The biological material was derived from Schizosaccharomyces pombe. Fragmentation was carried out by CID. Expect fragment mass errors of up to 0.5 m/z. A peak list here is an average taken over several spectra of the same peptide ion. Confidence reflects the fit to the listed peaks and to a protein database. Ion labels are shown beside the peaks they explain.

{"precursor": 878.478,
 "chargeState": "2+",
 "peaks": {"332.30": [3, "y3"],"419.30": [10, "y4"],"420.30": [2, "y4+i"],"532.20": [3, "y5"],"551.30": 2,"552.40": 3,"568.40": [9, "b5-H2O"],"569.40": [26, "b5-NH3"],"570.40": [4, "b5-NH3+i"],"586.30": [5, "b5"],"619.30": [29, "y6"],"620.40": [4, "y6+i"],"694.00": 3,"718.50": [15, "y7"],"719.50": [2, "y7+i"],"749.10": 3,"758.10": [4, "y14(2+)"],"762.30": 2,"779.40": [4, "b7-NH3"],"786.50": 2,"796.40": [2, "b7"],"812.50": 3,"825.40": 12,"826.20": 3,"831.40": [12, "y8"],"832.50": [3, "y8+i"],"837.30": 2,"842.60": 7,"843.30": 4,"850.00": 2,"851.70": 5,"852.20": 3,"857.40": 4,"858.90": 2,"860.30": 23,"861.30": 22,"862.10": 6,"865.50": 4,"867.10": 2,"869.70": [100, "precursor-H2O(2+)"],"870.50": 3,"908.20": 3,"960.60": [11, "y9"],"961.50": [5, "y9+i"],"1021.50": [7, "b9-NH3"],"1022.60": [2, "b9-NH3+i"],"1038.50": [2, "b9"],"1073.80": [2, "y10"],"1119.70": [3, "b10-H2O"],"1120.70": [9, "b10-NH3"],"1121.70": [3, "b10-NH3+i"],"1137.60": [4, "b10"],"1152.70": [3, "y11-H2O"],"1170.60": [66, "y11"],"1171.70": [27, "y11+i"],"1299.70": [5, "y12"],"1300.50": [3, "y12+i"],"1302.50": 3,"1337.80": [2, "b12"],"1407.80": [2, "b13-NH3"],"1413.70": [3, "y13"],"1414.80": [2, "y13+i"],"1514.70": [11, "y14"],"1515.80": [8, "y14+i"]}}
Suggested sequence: QITNEPIEIVSLSGQK
P(correct): 99%
Other contenders: none in contention
Mods: none
Molecular formula: C76H130N20O27
Calculated mass: 1754.9414 Da
Share of listed intensity explained: 76%
Bond coverage: 12 of 15
Species: Schizosaccharomyces pombe
Order not shown by the fragments: Q1-I2, G14-K16